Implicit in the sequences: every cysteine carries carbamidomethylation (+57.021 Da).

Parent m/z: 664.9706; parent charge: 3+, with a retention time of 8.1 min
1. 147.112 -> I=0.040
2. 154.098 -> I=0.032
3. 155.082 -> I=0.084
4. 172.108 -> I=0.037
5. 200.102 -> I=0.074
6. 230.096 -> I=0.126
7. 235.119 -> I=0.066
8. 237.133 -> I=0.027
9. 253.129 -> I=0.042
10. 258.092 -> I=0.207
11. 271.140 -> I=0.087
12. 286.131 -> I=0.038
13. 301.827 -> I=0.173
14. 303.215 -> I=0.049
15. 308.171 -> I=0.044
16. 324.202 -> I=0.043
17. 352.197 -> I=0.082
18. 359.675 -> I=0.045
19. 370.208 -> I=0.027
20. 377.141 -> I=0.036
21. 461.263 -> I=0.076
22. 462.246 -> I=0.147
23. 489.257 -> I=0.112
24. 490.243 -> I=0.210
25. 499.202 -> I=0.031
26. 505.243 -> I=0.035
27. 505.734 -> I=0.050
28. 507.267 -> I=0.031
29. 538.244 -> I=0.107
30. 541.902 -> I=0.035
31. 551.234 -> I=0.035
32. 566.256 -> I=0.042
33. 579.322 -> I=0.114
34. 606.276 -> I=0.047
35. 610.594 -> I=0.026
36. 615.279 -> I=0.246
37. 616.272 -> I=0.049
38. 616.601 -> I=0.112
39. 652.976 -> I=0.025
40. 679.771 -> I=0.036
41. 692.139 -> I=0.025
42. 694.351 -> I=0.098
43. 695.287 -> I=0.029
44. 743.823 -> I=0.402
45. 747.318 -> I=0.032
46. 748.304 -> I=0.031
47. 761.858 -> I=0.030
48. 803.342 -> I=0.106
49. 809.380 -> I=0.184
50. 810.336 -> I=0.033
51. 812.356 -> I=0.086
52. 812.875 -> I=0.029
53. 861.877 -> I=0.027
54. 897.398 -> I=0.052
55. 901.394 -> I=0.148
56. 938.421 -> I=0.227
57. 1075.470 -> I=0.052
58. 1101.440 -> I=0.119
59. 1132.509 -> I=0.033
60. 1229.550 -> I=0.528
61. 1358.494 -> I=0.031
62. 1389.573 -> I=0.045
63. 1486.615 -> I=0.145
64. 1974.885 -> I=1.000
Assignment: QAAVHPCPGHEDDFERK (0.99)
Modified residues: only the fixed ones; Theoretical neutral mass: 1991.8908 Da; Error: -0.4 ppm; Matched intensity: 63%; Protein: Vacuolar protein sorting/targeting protein 10 (SMACR_04327, A0A8S9A505); Precursor neutral mass: 1991.890 Da
Fragment matches:
1. 147.112 -> I=0.040 [y1]
2. 154.098 -> I=0.032 [n/a]
3. 155.082 -> I=0.084 [int(PG)]
4. 172.108 -> I=0.037 [a2]
5. 200.102 -> I=0.074 [b2]
6. 230.096 -> I=0.126 [int(PC-CO)]
7. 235.119 -> I=0.066 [int(HP)]
8. 237.133 -> I=0.027 [int(VH)]
9. 253.129 -> I=0.042 [b3-H2O]
10. 258.092 -> I=0.207 [int(PC)]
11. 271.140 -> I=0.087 [b3]
12. 286.131 -> I=0.038 [n/a]
13. 301.827 -> I=0.173 [n/a]
14. 303.215 -> I=0.049 [y2]
15. 308.171 -> I=0.044 [int(AVH)]
16. 324.202 -> I=0.043 [n/a]
17. 352.197 -> I=0.082 [b4-H2O]
18. 359.675 -> I=0.045 [n/a]
19. 370.208 -> I=0.027 [b4]
20. 377.141 -> I=0.036 [n/a]
21. 461.263 -> I=0.076 [n/a]
22. 462.246 -> I=0.147 [n/a]
23. 489.257 -> I=0.112 [b5-H2O]
24. 490.243 -> I=0.210 [b5-NH3]
25. 499.202 -> I=0.031 [n/a]
26. 505.243 -> I=0.035 [n/a]
27. 505.734 -> I=0.050 [n/a]
28. 507.267 -> I=0.031 [b5]
29. 538.244 -> I=0.107 [y8^2]
30. 541.902 -> I=0.035 [n/a]
31. 551.234 -> I=0.035 [n/a]
32. 566.256 -> I=0.042 [n/a]
33. 579.322 -> I=0.114 [y4]
34. 606.276 -> I=0.047 [y10-H2O^2]
35. 610.594 -> I=0.026 [n/a]
36. 615.279 -> I=0.246 [y10^2]
37. 616.272 -> I=0.049 [n/a]
38. 616.601 -> I=0.112 [n/a]
39. 652.976 -> I=0.025 [n/a]
40. 679.771 -> I=0.036 [n/a]
41. 692.139 -> I=0.025 [n/a]
42. 694.351 -> I=0.098 [y5]
43. 695.287 -> I=0.029 [y11^2]
44. 743.823 -> I=0.402 [y12^2]
45. 747.318 -> I=0.032 [b7-NH3]
46. 748.304 -> I=0.031 [n/a]
47. 761.858 -> I=0.030 [n/a]
48. 803.342 -> I=0.106 [y13-H2O^2]
49. 809.380 -> I=0.184 [y6]
50. 810.336 -> I=0.033 [n/a]
51. 812.356 -> I=0.086 [y13^2]
52. 812.875 -> I=0.029 [n/a]
53. 861.877 -> I=0.027 [y14^2]
54. 897.398 -> I=0.052 [y15^2]
55. 901.394 -> I=0.148 [b9-NH3]
56. 938.421 -> I=0.227 [y7]
57. 1075.470 -> I=0.052 [y8]
58. 1101.440 -> I=0.119 [n/a]
59. 1132.509 -> I=0.033 [y9]
60. 1229.550 -> I=0.528 [y10]
61. 1358.494 -> I=0.031 [n/a]
62. 1389.573 -> I=0.045 [y11]
63. 1486.615 -> I=0.145 [y12]
64. 1974.885 -> I=1.000 [n/a]

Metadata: organism=Sordaria macrospora. Enzymatic digestion was performed using trypsin.